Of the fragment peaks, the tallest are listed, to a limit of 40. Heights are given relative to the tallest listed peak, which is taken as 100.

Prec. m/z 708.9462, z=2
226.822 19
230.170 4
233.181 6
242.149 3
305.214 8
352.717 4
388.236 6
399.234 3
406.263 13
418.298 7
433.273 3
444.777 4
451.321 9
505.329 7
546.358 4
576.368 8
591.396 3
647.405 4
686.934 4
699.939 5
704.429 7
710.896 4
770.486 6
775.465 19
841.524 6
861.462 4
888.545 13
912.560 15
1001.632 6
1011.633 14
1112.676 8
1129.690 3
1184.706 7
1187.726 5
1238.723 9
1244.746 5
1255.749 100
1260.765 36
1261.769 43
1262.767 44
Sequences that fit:
1) [TMTpro]-TVAAGALLQLR, probability 99%
Monoisotopic mass: 1415.8785 Da
Precursor mass error: -0.5 ppm
Cleavages seen: 9 of 10
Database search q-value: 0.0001
From protein: Pyruvate carboxylase (Bd3578, Q6MHG7)
Protein positions: 461-471
Species: Bdellovibrio bacteriovorus
Observed mass: 1415.878 Da
Fragment ions: b6+ 775.47; y9+ 912.56; y10+ 1011.63; b1+ 406.26; b7+ 888.55; b3+ 576.37; intact tag 305.21; b2+ 505.33; b5+ 704.43; y8+ 841.52; y7+ 770.49; b8+ 1001.63; precursor-H2O++ 699.94; b4+ 647.41; y3-NH3+ 399.23; b9+ 1129.69; internal-VAA 242.15

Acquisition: Species sampled: Bdellovibrio bacteriovorus HD100. Conditions of this sample: strain: HD100 and K-12 MG1655; material: cell pellet; genotype: wild type; medium: Ca/HEPES buffer. Digestion enzyme: trypsin. MS/MS acquired on Orbitrap Fusion Lumos.